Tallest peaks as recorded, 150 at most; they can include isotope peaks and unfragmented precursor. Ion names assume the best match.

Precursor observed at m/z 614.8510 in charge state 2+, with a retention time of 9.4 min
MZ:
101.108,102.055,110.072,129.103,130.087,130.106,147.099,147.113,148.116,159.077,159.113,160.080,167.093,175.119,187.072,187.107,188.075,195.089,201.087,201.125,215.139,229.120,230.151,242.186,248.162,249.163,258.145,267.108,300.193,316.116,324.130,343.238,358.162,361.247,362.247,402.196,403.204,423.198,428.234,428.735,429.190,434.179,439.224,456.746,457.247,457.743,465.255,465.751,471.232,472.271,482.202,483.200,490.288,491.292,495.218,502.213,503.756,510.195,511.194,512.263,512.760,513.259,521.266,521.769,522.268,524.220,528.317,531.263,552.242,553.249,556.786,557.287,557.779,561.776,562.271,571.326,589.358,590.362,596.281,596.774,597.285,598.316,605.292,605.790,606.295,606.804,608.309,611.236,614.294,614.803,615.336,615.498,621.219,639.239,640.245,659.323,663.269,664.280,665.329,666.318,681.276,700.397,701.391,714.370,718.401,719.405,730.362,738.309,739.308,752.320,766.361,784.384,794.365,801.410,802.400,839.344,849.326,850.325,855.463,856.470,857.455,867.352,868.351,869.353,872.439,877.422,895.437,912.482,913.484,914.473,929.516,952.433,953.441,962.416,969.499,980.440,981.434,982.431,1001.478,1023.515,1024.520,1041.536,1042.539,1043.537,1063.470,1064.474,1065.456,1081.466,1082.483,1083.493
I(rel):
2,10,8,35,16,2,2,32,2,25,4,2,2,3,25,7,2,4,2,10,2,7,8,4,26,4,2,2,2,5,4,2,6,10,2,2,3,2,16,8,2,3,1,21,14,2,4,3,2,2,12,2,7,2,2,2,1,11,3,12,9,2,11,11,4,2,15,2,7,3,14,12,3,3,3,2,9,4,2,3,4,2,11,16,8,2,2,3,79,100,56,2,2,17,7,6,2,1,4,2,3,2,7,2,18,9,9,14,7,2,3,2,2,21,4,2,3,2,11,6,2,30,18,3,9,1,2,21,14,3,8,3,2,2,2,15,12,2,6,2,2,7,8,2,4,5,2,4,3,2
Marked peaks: 147.113 [y1 +K]; 528.317 [y5]; 714.370 [y7 +AD]; 801.410 [y8 +S]; 929.516 [y9 +K]; 465.255 [y9++]; 571.326 [y11++ +VI]; 187.107 [b2 +SV]; 300.193 [b3 +I]; 701.391 [b7]; 912.482 [b9 +PN]; 456.746 [b9++]; 969.499 [b10 +G]; 129.103 [y1-H2O]; 130.087 [y1-NH3]; 242.186 [y2-H2O]; 784.384 [y8-NH3]; 159.113 [a2]; 101.108 [immonium K]; 130.106 [y1-H2O isotope]; 148.116 [y1 isotope]; 457.247 [b9++ isotope]; 913.484 [b9 isotope]
Proposed sequence: SVIKSADPNGIK
P(correct): 0.99
PTMs: none
Formula: C53H93N15O18
Calculated monoisotopic mass: 1227.6823 Da
Matched intensity: 20%
Backbone bonds with an ion: 9 of 11
Protein: fructose-bisphosphate aldolase (DEACI_0562, A0A8S0WYF7)
Location: 153-164
Likely co-fragmented peptide: DAEGHEVELTK, charge 2, m/z 614.30; its peaks: 187.072 [b2]; 248.162 [y2]; 316.116 [b3]; 361.247 [y3]; 490.288 [y4]; 510.195 [b5]; 589.358 [y5]; 639.239 [b6]; 718.401 [y6]; 738.309 [b7]; 855.463 [y7]; 867.352 [b8]; 980.440 [b9]

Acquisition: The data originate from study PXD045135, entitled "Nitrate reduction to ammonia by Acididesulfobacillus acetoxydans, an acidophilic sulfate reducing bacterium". The sample analysed here came from Acididesulfobacillus acetoxydans. Recorded for this sample: strain: DSM 29876; material: cells; medium: anoxic basal medium with glycerol and yeast extract; time: mid-exponential phase; treatment: sulfate as electron acceptor (20 mM sulfate). The peptides result from digestion with trypsin. Setup: Orbitrap Exploris 480, HCD.